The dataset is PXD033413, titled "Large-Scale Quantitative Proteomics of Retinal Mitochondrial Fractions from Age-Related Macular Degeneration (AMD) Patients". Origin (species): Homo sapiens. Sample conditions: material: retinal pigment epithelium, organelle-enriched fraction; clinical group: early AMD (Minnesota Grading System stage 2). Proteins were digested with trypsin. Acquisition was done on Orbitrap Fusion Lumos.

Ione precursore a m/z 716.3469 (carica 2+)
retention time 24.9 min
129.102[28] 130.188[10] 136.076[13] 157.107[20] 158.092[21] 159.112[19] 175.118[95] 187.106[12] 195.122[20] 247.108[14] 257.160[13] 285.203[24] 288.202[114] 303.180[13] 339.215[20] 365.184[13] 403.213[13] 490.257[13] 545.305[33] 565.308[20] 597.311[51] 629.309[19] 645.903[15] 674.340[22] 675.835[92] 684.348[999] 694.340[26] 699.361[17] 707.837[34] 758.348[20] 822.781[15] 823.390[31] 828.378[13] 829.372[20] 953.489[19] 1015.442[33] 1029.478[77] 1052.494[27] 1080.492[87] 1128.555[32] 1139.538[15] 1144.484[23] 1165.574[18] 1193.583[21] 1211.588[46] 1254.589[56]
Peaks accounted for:
  157.107 y1-H2O
  158.092 y1-NH3
  175.118 y1
  288.202 y2
  339.215 b3-CH4SO
  403.213 b3
  545.305 y4
  565.308 b5-CH4SO
  629.309 b5
  674.340 y5
  684.348 precursor-CH4SO^2
  707.837 precursor-NH3^2
  758.348 b6
  823.390 b7-CH4SO
  1015.442 b8
  1029.478 y8
  1080.492 b9-CH4SO
  1128.555 y9
  1144.484 b9
  1193.583 b10-CH4SO
  1211.588 y10-CH4SO
What it could be:
#1 RM[Oxidation]VPEEEQELR - 99%
Modifications: oxidation on M2
Precursor error: -2.2 ppm
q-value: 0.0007
Measured neutral mass: 1430.679 Da
Peptide ends: one end was not made by the enzyme
Order not fixed by the main ion series: R1-M2, P4-E5